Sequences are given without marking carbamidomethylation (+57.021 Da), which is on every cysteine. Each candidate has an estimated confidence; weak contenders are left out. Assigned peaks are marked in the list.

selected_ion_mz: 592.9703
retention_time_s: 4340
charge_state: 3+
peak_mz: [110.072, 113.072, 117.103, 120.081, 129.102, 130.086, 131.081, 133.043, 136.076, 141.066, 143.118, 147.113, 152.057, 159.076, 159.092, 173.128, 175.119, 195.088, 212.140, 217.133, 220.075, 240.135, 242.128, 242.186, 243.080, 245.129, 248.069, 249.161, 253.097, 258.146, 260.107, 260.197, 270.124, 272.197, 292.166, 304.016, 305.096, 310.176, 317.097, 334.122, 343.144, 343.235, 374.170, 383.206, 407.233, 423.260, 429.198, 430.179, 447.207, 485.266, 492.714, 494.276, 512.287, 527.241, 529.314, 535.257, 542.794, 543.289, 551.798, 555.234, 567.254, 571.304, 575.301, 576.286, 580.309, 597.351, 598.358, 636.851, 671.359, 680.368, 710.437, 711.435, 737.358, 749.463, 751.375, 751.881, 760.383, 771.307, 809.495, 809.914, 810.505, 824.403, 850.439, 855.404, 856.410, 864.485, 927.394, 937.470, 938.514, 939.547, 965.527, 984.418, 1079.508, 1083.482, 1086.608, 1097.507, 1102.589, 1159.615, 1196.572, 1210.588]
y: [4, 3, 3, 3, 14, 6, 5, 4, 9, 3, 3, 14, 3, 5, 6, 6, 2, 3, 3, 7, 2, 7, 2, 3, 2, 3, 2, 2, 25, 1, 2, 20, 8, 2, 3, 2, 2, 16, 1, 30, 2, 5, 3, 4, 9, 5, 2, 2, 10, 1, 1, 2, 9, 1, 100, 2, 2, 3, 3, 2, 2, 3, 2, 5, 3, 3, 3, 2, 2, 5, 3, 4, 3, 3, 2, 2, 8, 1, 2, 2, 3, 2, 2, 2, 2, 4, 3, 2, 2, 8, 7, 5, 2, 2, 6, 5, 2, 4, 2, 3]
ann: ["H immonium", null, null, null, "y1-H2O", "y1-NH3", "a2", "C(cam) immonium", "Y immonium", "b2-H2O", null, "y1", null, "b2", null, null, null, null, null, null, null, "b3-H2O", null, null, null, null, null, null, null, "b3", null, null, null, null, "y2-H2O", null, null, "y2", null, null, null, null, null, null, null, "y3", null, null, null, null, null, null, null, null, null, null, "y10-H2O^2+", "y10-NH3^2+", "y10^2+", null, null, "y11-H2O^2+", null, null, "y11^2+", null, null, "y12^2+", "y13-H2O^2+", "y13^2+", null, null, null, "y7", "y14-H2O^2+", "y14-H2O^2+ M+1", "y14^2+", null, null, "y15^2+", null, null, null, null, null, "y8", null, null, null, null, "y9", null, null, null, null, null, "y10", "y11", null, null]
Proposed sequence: GTVCSIGHTDGVGIIYK
Posterior probability: 0.99
Modified residues: only the fixed ones
Formula: C77H125N21O25S
Mass error: +0.8 ppm
Share of listed intensity explained: 29%
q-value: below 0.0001
Observed mass: 1775.889 Da
Order not shown by the fragments: G1-T2, G11-I14

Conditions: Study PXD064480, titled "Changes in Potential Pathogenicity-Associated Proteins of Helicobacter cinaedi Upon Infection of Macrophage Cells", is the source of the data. The sample comes from Helicobacter cinaedi CCUG 18818 = ATCC BAA-847. The digest was prepared with trypsin. The mass spectrometer used for acquisition was Q Exactive HF.